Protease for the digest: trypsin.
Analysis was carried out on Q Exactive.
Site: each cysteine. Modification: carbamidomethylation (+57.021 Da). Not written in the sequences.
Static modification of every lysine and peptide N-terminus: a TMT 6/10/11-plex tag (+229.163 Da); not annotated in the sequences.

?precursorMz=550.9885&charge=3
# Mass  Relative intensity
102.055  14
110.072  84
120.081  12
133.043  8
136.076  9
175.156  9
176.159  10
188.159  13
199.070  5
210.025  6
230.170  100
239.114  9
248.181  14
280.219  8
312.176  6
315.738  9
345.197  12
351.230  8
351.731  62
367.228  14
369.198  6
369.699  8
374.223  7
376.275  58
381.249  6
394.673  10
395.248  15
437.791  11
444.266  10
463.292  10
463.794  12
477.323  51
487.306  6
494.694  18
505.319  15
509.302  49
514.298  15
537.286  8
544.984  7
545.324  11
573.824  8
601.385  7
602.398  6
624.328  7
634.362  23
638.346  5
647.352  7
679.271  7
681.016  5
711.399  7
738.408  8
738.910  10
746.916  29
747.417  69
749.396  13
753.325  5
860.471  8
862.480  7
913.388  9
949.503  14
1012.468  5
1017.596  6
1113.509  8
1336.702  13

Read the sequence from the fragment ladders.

Precursor m/z 550.9885, charge 3+, neutral mass 1649.944 Da.

Starting from water plus a proton (19.018), the y series reads from the C-terminus:
y1 376.275: +357.257 = K(+229.16)
y2 505.319: +129.044 = E
y3 634.362: +129.043 = E
y4 749.396: +115.034 = D
y5 862.480: +113.084 = L/I
y6 949.503: +87.023 = S
The gap from the last y ion to the whole peptide (MH+) is 701.45, which corresponds to tentatively D + K(+229.16), after taking off the terminal +229.16, order unknown

Putting the steps together: (701.45 Da)SLDEEK. This is not a full sequence. L = Leu or Ile.

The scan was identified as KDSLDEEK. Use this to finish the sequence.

Gap 701.45 -> [+229.1629]-K[+229.1629]D (701.448)
The peptide's calculated mass is 1649.944 Da.

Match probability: 99%
Ion assignments: 102.055 immonium E | 230.170 cleaved tag | 351.731 b_2 2+ | 376.275 y_1 | 395.248 b_3 2+ | 487.306 y_2-H2O | 505.319 y_2 | 509.302 b_5 2+ | 544.984 precursor-H2O 3+ | 573.824 b_6 2+ | 634.362 y_3 | 638.346 b_7 2+ | 749.396 y_4 | 862.480 y_5 | 949.503 y_6 | 1017.596 b_5
Another precursor seems to contribute: GSYSCEVTHEGSTVTK (4+), giving 374.223 b_2 | 477.323 y_2 | 537.286 b_3 | 913.388 b_6 | 1012.468 b_7 | 1113.509 b_8